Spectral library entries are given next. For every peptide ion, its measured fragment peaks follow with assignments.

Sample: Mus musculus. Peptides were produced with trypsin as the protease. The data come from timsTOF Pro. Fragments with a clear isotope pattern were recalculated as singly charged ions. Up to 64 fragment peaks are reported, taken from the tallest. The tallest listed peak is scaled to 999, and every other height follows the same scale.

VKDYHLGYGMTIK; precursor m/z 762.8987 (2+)
260.195 15 <y2>
272.122 19
301.128 11 <int YH>
325.186 10 <b3-H2O>
361.243 28 <y3>
407.190 11 <int KDY>
416.154 45 <int DYH>
435.184 52
478.264 18 <a4>
492.284 16 <y4>
506.259 28 <b4>
529.240 21 <int DYHL>
544.250 24 <int KDYH>
549.307 39 <y5>
572.242 32
586.262 14
595.286 10
597.295 10
605.273 18
615.324 67 <a5>
643.318 133 <b5>
657.334 19
659.302 13
685.335 16
712.371 37 <y6>
721.332 10
728.406 61 <a6>
756.404 127 <b6>
769.390 288 <y7>
806.346 15
813.422 24 <b7>
822.365 13
873.427 11
882.475 235 <y8>
923.405 12
976.491 39 <b8>
1019.533 174 <y9>
1033.508 61 <b9>
1038.431 22
1089.554 29
1164.551 52 <b10>
1166.548 11
1182.596 97 <y10>
1220.581 15
1237.598 21 <a11>
1247.587 101 <b11-H2O>
1251.620 12
1265.598 132 <b11>
1279.610 22 <y11-H2O>
1297.626 208 <y11>
1350.694 14
1360.675 24 <b12-H2O>
1379.690 31
1425.720 179 <y12>
1435.695 14
1506.780 93
1524.788 999 <prec>
Estimated probability: 99%

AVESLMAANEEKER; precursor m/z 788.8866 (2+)
239.172 145
259.092 102 <int EE>
270.107 149
312.156 153
312.184 130
316.149 66 <int VES>
316.169 170 <int LMA>
342.168 129
344.139 138
360.155 102
365.175 108
369.170 367 <b4-H2O>
401.205 78
408.209 79
411.222 116
432.197 108
432.256 234 <y3>
440.222 112
442.208 82
454.257 327
465.233 102
472.280 97
474.737 134
482.255 107 <b5-H2O>
502.270 139
515.214 90
516.254 122
538.298 85
555.298 82
559.245 138
561.306 171 <y4>
572.305 101
586.286 83
600.272 101
604.321 112
612.326 182
615.311 122
639.309 337 <y11++>
642.346 87
667.343 63
695.323 85 <y12-NH3++>
719.311 79
748.367 92
790.906 98
797.384 86
804.380 524 <y6>
859.044 163
860.385 115
875.418 999 <y7>
885.365 74
887.385 86
929.438 111 <y8-NH3>
946.456 955 <y8>
980.416 64
1022.809 161
1077.493 639 <y9>
1078.512 349
1086.486 104
1145.608 94
1182.549 87
1190.590 111 <y10>
1277.614 437 <y11>
1406.635 291 <y12>
1409.651 82
Estimated probability: 99%

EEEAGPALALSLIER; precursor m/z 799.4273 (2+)
297.154 56 <int AGPA>
339.201 74 <int GPAL>
354.169 58
370.124 200 <b3-H2O>
380.193 60
383.250 55
388.135 141 <b3>
398.236 68
410.238 67
417.243 73 <y3>
424.289 81
453.284 58
460.305 62
498.186 117 <b5-H2O>
516.190 64 <b5>
521.294 63
530.322 126
531.349 77
562.277 64
570.846 95
595.238 109 <b6-H2O>
602.299 64
617.361 452 <y5>
635.384 64
638.275 65
638.909 181
644.379 123
644.434 76
656.276 56
684.286 120 <b7>
723.414 55
730.445 441 <y6>
781.489 128
782.405 87
783.483 56 <y7-H2O>
791.419 58
797.374 59 <b8>
801.484 967 <y7>
817.982 64
872.166 58
899.121 55
914.568 584 <y8>
917.162 70
965.615 130
1021.576 75
1065.134 68
1066.682 62
1082.657 999 <y10>
1139.679 587 <y11>
1169.593 85
1210.720 114 <y12>
1212.729 112
1245.175 61
1251.248 59
1276.819 97
1377.844 108
1449.801 56
1461.893 164
1498.862 63
1543.838 75
1803.045 294
1931.160 115
2030.209 83
2228.341 113
Estimated probability: 99%